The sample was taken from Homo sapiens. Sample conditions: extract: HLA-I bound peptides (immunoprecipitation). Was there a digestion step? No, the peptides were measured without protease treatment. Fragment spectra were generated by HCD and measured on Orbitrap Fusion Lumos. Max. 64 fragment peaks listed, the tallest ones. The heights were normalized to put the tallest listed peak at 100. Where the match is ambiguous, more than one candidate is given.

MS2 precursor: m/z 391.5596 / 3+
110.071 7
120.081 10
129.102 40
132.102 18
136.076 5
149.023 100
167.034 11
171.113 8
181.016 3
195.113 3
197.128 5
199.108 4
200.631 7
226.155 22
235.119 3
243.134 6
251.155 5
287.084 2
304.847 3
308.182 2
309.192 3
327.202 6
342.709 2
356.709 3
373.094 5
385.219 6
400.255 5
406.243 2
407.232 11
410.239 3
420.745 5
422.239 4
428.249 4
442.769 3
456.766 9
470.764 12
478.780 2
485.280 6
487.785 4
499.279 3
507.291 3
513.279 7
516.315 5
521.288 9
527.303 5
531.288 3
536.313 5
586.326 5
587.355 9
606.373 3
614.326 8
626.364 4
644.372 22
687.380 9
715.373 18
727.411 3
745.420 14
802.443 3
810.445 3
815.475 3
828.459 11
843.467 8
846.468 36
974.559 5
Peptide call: TPKTTGARVEL (0.99)
Chemical formula: C50H89N15O17
Theoretical neutral mass: 1171.6561 Da
Mass error: +0.8 ppm
Matched intensity: 40%
Backbone bonds with an ion: 10 of 10
Protein match: 2',3'-cyclic-nucleotide 3'-phosphodiesterase (CNP, P09543)
Residues the ladder does not order: none
Peak annotations: 132.102 (y1), 171.113 (a2), 199.108 (b2), 243.134 (y2-H2O), 309.192 (b3-H2O), 327.202 (b3), 385.219 (RVE internal), 400.255 (a4), 407.232 (b8²⁺), 410.239 (b4-H2O), 428.249 (b4), 456.766 (b9²⁺), 478.780 (y9-H2O²⁺), 487.785 (y9²⁺), 516.315 (y4), 521.288 (b10²⁺), 527.303 (y10-H2O²⁺), 536.313 (y10²⁺), 586.326 (b6), 587.355 (y5), 626.364 (y6-H2O), 644.372 (y6), 727.411 (y7-H2O), 745.420 (y7), 828.459 (y8-H2O), 846.468 (y8), 974.559 (y9)